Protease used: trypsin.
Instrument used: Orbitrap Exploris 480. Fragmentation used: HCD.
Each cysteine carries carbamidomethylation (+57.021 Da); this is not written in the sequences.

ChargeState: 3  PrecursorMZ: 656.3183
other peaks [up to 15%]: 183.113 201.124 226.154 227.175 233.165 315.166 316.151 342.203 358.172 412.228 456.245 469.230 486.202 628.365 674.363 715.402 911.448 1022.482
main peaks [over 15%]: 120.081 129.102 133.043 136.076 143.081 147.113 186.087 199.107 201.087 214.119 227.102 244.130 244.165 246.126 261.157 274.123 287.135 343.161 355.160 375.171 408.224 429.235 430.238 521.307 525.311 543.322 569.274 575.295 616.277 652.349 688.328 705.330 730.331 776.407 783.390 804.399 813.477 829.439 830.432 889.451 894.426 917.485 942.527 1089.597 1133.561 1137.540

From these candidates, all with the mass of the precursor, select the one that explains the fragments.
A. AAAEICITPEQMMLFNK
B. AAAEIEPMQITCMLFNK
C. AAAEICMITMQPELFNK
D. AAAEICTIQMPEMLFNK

Answer A: AAAEICITPEQMMLFNK.

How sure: 0.99
Peak annotations: {"120.081": "imm. F", "129.102": "y1-H2O", "133.043": "imm. C(cam)", "143.081": "b2", "147.113": "y1", "214.119": "b3", "244.130": "y2-NH3", "261.157": "y2", "315.166": "a4", "343.161": "b4", "355.160": "int(PEQ)", "375.171": "int(CIT)", "408.224": "y3", "456.245": "b5", "486.202": "int(PEQM)", "521.307": "y4", "569.274": "y9++", "616.277": "b6", "652.349": "y5", "730.331": "int(PEQMML)", "783.390": "y6", "894.426": "y7-NH3", "911.448": "y7", "1022.482": "y8-H2O", "1137.540": "y9"}